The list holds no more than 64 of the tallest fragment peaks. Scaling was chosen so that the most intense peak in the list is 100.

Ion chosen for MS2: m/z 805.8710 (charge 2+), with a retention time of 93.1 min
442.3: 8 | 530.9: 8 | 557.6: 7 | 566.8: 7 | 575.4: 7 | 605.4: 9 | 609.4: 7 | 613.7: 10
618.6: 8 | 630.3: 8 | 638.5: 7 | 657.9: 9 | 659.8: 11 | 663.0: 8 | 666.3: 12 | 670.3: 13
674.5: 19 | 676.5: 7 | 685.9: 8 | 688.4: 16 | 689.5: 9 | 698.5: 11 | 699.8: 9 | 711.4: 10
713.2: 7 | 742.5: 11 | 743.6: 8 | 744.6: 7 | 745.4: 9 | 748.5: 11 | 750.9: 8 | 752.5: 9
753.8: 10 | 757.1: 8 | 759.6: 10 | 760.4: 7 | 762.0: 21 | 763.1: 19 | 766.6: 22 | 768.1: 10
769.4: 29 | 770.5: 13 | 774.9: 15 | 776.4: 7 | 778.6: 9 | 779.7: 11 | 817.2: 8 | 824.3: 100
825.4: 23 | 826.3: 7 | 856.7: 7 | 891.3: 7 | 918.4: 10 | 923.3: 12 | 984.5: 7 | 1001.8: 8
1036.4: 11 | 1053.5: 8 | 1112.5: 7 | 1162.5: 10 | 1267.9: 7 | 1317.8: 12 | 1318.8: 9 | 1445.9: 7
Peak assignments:
y7 824.3
b8-H2O 769.4
y7 iso1 825.4
b7 688.4
b8-H2O iso1 770.5
b7-H2O 670.3
y8 923.3
y9 1036.4
b7 iso1 689.5
y5 609.4
b6 575.4
b14 1445.9
b10-H2O 984.5
Peptide candidates: {"LGADAFLVSQDAEQM[Oxidation]": 0.85}
Formula: C68H107N17O26S
Share of listed intensity explained: 34%
Backbone bonds with an ion: 5 of 14

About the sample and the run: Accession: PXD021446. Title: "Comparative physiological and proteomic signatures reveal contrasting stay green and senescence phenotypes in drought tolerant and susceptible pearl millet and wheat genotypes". The study's record names Triticum aestivum and [Pennisetum] glaucum subsp. monodii. Sample conditions: extract: total protein, SDS-PAGE pre-fractionated, in-gel tryptic digest. Digest: trypsin. MS2 spectra: CID, acquired on LTQ Orbitrap Elite. Fragment masses are of low resolution, good to about 0.5 m/z.